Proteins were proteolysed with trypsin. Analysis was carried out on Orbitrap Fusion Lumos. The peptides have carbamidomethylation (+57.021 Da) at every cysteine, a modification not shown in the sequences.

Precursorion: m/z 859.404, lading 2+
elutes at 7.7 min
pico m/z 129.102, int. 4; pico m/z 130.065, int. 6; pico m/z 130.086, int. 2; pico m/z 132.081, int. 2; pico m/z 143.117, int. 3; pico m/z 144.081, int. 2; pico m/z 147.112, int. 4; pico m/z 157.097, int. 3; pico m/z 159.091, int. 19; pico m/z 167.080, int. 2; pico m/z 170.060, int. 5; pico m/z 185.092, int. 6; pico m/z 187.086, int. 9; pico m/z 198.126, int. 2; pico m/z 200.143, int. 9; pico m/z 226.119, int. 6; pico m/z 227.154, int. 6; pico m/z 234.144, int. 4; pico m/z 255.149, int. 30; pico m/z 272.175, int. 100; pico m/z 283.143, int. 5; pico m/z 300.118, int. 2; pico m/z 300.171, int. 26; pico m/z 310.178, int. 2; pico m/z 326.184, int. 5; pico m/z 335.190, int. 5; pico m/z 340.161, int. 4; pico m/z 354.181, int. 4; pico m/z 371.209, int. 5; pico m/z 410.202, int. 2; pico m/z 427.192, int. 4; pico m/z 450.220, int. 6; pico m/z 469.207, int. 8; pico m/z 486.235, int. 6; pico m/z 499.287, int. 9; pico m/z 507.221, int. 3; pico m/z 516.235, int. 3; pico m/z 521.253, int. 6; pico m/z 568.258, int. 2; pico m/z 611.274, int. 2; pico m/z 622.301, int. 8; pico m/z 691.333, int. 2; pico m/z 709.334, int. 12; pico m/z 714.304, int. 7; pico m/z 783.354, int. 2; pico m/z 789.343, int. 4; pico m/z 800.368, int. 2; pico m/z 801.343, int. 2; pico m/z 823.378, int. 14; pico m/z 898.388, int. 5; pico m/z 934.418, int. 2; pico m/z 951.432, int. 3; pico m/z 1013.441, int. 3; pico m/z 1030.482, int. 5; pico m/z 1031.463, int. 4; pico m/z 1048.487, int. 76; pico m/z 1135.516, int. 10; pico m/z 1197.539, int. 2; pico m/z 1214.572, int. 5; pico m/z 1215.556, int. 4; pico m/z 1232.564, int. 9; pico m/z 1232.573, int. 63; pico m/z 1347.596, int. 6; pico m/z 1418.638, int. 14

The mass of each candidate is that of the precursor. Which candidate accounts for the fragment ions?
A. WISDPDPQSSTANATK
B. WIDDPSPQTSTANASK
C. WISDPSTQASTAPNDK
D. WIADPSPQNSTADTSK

D
Matching the b and y ions to the spectrum gives 4 for A, 5 for B, 3 for C and 19 for D.

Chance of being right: 0.99
Fragment annotation: 129.102 = y1-H2O, 130.086 = y1-NH3, 147.112 = y1, 157.097 = internal PS-CO, 159.091 = imm W, 167.080 = internal PS-H2O, 185.092 = internal PS, 226.119 = internal PQ, 234.144 = y2, 272.175 = a2, 300.118 = internal DPS, 300.171 = b2, 335.190 = y3, 340.161 = internal PQN, 371.209 = b3, 410.202 = internal PSPQ, 427.192 = internal SPQN, 450.220 = y4, 486.235 = b4, 516.235 = y10-NH3++, 521.253 = y5, 568.258 = y11++, 611.274 = internal PSPQNS, 622.301 = y6, 691.333 = y7-H2O, 709.334 = y7, 823.378 = y8, 934.418 = y9-NH3, 951.432 = y9, 1030.482 = y10-H2O, 1031.463 = y10-NH3, 1048.487 = y10, 1135.516 = y11, 1197.539 = b11, 1214.572 = y12-H2O, 1215.556 = y12-NH3, 1232.573 = y12, 1347.596 = y13, 1418.638 = y14